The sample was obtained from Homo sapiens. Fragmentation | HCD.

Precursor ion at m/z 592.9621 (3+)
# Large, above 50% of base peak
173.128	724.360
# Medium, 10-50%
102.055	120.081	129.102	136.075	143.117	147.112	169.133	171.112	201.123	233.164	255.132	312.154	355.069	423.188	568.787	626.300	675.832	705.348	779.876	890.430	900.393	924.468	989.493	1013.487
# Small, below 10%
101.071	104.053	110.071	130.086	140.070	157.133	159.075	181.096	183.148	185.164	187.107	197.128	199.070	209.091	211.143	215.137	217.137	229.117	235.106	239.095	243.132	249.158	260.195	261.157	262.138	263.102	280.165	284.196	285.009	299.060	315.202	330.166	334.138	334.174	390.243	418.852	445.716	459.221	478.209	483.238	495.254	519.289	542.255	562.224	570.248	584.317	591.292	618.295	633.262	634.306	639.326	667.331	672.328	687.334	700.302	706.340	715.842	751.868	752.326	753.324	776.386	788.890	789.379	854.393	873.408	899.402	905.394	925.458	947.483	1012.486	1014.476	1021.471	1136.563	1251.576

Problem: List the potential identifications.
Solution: SLEPVDFVNAADESRK (confident)

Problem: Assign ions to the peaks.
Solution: a2 at 173.128 | y13^2+ at 724.360 | b2 at 201.123 | imm. F at 120.081 | y8 at 890.430 | y11^2+ at 626.300 | int. PV-CO at 169.133 | y1-H2O at 129.102 | y1 at 147.112 | y14-H2O^2+ at 779.876 | b3-H2O at 312.154 | y6 at 705.348 | y9 at 989.493 | y10^2+ at 568.787 | imm. E at 102.055 | y12^2+ at 675.832 | y7 at 776.386 | int. PVDF at 459.221 | y4 at 519.289 | y1-NH3 at 130.086 | int. PV at 197.128 | y11 at 1251.576 | y5 at 634.306 | y3 at 390.243 | y8^2+ at 445.716 | y9^2+ at 495.254 | int. LE at 243.132 | y14^2+ at 788.890 | int. DF-CO at 235.106 | y10 at 1136.563 | int. DF at 263.102 | y6-H2O at 687.334 | int. PVDFVN at 672.328 | y8-NH3 at 873.408 | y12-NH3^2+ at 667.331 | y13-NH3^2+ at 715.842 | int. LE-CO at 215.137 | b3 at 330.166

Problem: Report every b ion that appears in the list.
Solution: b2 and b3.

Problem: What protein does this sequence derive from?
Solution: Serpin B13 (SERPINB13, Q9UIV8), residues 131 to 146.

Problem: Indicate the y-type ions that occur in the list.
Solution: y1, y3, y4, y5, y6, y7, y8, y9, y10, y11, y12, y13 and y14.